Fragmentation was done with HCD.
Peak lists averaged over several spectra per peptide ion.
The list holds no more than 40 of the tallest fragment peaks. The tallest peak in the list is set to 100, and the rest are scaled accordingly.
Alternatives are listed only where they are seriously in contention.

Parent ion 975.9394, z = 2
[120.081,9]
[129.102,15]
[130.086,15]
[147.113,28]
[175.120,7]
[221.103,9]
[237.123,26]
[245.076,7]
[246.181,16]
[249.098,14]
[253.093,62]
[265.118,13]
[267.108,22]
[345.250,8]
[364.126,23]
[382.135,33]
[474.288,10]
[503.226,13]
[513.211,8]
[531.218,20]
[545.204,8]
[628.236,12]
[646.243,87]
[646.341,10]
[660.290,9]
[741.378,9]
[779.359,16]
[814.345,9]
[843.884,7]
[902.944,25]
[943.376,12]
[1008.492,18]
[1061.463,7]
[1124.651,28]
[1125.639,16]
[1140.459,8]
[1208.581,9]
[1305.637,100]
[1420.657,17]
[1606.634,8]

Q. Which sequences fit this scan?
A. TYEHDPAETNFGDEVVK (99%)

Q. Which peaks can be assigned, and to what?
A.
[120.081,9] [immonium F]
[129.102,15] [y1-H2O]
[130.086,15] [y1-NH3]
[147.113,28] [y1]
[175.120,7] [?]
[221.103,9] [?]
[237.123,26] [a2]
[245.076,7] [internal DE]
[246.181,16] [y2]
[249.098,14] [internal EH-H2O]
[253.093,62] [internal HD]
[265.118,13] [b2]
[267.108,22] [internal EH]
[345.250,8] [y3]
[364.126,23] [internal EHD-H2O]
[382.135,33] [internal EHD]
[474.288,10] [y4]
[503.226,13] [a4]
[513.211,8] [b4-H2O]
[531.218,20] [b4]
[545.204,8] [internal YEHD]
[628.236,12] [b5-H2O]
[646.243,87] [b5]
[646.341,10] [y6]
[660.290,9] [internal PAETNF]
[741.378,9] [?]
[779.359,16] [y14++]
[814.345,9] [b7]
[843.884,7] [y15++]
[902.944,25] [?]
[943.376,12] [b8]
[1008.492,18] [y9]
[1061.463,7] [?]
[1124.651,28] [?]
[1125.639,16] [?]
[1140.459,8] [b10-H2O]
[1208.581,9] [y11]
[1305.637,100] [y12]
[1420.657,17] [y13]
[1606.634,8] [b14]

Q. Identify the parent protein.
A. Cys-tRNA(Pro)/Cys-tRNA(Cys) deacylase YbaK (ybaK, P0AAR3), residues 19 to 35.

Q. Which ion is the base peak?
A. Ion y12 is the peak at m/z 1305.637: the last 12 residues (PAETNFGDEVVK), charge 1+.